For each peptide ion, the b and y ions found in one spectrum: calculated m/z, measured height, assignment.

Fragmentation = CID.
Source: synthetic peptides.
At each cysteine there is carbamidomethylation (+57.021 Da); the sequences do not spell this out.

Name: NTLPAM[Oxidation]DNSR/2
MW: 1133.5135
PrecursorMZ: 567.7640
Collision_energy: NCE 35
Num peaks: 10
216.098 120 b2
329.182 150 b3
403.677 100 y7 2+
460.219 210 y8 2+
491.221 10 y4
510.743 30 y9 2+
638.256 10 y5
709.293 10 y6
806.346 999 y7
919.430 90 y8

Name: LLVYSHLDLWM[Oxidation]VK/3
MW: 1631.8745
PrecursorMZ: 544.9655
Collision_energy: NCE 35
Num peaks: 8
227.175 70 b2
326.244 10 b3
527.800 20 b9 2+
529.279 10 y8 2+
572.795 30 y9 2+
654.326 160 y10 2+
703.860 999 y11 2+
760.403 70 y12 2+

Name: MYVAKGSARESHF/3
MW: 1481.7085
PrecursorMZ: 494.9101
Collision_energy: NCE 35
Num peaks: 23
166.086 60 y1
295.111 210 b2
303.145 10 y2
390.177 40 y3
394.180 90 b3
404.705 10 b8 2+
417.199 40 y7 2+
445.709 300 y8 2+
465.217 90 b4
482.755 80 b9 2+
509.757 110 y9 2+
519.220 20 y4
545.275 430 y10 2+
547.277 30 b10 2+
590.793 30 b11 2+
593.312 60 b5
594.810 999 y11 2+
650.333 70 b6
659.322 569 b12 2+
675.321 10 y5
676.341 759 y12 2+
833.390 10 y7
890.411 70 y8

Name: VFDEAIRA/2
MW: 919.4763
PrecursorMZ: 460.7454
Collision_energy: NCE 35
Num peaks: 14
215.642 30 y4 2+
246.156 460 y2
247.144 370 b2
359.240 120 y3
362.171 110 b3
411.211 60 y7 2+
416.222 230 b7 2+
430.277 140 y4
491.214 60 b4
559.320 130 y5
562.251 60 b5
674.347 999 y6
675.335 360 b6
821.415 80 y7

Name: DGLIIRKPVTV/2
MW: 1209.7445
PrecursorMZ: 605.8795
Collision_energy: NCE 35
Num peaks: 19
219.134 100 y2
286.140 310 b3
399.224 170 b4
406.771 30 y7 2+
415.255 180 y4
447.282 30 b8 2+
463.313 160 y8 2+
496.816 150 b9 2+
512.308 70 b5
519.855 100 y9 2+
543.350 120 y5
547.340 150 b10 2+
548.366 999 y10 2+
668.409 150 b6
699.451 230 y6
796.504 430 b7
812.535 450 y7
925.619 130 y8
992.625 150 b9

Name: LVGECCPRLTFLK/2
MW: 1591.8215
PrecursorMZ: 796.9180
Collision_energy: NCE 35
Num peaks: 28
260.197 30 y2
270.181 20 b3
399.224 20 b4
407.265 50 y3
486.723 20 b8 2+
508.313 50 y4
543.265 20 b9 2+
559.254 20 b5
593.789 30 b10 2+
597.810 180 y9 2+
621.397 40 y5
662.331 70 y10 2+
667.323 90 b11 2+
690.842 999 y11 2+
719.285 40 b6
723.865 70 b12 2+
740.376 270 y12 2+
777.498 30 y6
874.551 250 y7
972.439 50 b8
1034.582 150 y8
1085.523 60 b9
1186.571 110 b10
1194.612 200 y9
1323.655 20 y10
1333.639 190 b11
1380.676 220 y11
1446.723 210 b12

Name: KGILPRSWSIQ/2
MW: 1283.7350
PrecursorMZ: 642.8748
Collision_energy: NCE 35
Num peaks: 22
260.160 50 y2
299.208 110 b3
412.292 320 b4
437.233 10 y7 2+
469.782 30 b8 2+
493.775 20 y8 2+
509.345 10 b5
513.298 210 b9 2+
533.272 10 y4
569.840 749 b10 2+
578.827 50 y10 2+
620.304 50 y5
665.446 30 b6
752.478 20 b7
776.405 40 y6
873.458 999 y7
938.557 100 b8
986.542 250 y8
1025.589 60 b9
1099.626 90 y9
1138.673 330 b10
1156.647 460 y10

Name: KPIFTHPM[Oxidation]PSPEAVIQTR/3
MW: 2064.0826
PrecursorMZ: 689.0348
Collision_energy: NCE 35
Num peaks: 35
243.657 10 b4 2+
276.167 10 y2
339.239 20 b3
362.711 10 b6 2+
404.225 20 y3
411.237 40 b7 2+
457.259 210 y8 2+
484.755 210 b8 2+
486.307 60 b4
500.775 20 y9 2+
517.309 70 y4
533.281 10 b9 2+
549.301 140 y10 2+
576.797 260 b10 2+
587.355 20 b5
616.378 60 y5
622.819 30 y11 2+
625.324 50 b11 2+
671.345 999 y12 2+
724.414 430 b6
725.363 210 b13 2+
739.875 40 y13 2+
774.898 30 b14 2+
790.398 40 y14 2+
816.457 20 y7
831.440 30 b15 2+
863.933 120 y15 2+
895.469 30 b16 2+
913.510 420 y8
920.475 190 y16 2+
968.502 500 b8
1000.542 10 y9
1097.595 400 y10
1152.587 20 b10
1341.683 20 y12

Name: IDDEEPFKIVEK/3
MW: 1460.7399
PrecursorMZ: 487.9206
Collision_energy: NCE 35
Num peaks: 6
229.118 60 b2
430.766 30 y7 2+
495.287 20 y8 2+
559.808 30 y9 2+
617.322 739 y10 2+
674.835 999 y11 2+

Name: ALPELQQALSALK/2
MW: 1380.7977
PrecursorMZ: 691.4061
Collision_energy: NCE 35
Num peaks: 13
418.266 50 y4
524.308 20 b5
531.350 10 y5
599.346 999 y11 2+
602.387 20 y6
652.366 10 b6
730.446 20 y7
851.462 10 b8
858.504 30 y8
964.546 50 b9
1051.578 10 b10
1197.684 30 y11
1235.699 40 b12

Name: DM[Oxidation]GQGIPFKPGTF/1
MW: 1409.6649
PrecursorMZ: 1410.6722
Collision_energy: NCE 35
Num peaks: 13
421.208 40 y4
549.303 130 y5
618.255 90 b6
793.424 999 y7
862.376 50 b8
906.508 30 y8
963.530 100 y9
990.471 30 b9
1087.524 10 b10
1091.588 10 y10
1148.610 170 y11
1245.593 60 b12
1295.645 819 y12

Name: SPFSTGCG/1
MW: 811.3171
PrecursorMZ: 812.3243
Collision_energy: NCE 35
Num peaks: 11
236.070 60 y2
293.091 180 y3
332.160 260 b3
394.139 170 y4
419.193 280 b4
481.171 420 y5
520.240 360 b5
577.262 280 b6
628.240 999 y6
725.292 110 y7
737.292 320 b7